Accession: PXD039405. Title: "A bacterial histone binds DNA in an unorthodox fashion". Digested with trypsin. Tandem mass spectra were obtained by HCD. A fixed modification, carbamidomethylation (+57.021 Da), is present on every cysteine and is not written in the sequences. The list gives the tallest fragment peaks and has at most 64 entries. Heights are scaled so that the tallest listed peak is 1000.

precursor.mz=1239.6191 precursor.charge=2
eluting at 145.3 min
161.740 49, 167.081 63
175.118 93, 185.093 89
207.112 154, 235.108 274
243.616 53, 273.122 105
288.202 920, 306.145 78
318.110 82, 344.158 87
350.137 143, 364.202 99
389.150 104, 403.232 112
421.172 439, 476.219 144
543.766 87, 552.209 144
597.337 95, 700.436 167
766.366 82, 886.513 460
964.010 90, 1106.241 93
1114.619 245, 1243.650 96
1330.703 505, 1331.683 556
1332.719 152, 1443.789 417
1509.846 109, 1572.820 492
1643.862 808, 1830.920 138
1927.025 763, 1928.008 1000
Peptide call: AYADMPSVAELSEIDWALLDLR
Confidence: very high
Modifications: none
Chemical formula: C111H172N26O36S
Calculated monoisotopic mass: 2477.2148 Da
Bond coverage: 15 of 21
Protein: Conserved two-component system, regulatory protein (Bd3366, Q6MI14)
Neutral mass: 2477.224 Da
Explained peaks: {"167.081": "int. PS-H2O", "175.118": "y1", "185.093": "int. PS", "207.112": "a2", "235.108": "b2", "288.202": "y2", "306.145": "b3", "318.110": "int. ADM", "350.137": "int. YAD", "403.232": "y3", "421.172": "b4", "552.209": "b5", "700.436": "y6", "886.513": "y7", "964.010": "y17²⁺", "1114.619": "y9", "1243.650": "y10", "1330.703": "y11", "1443.789": "y12", "1572.820": "y13", "1643.862": "y14", "1927.025": "y17"}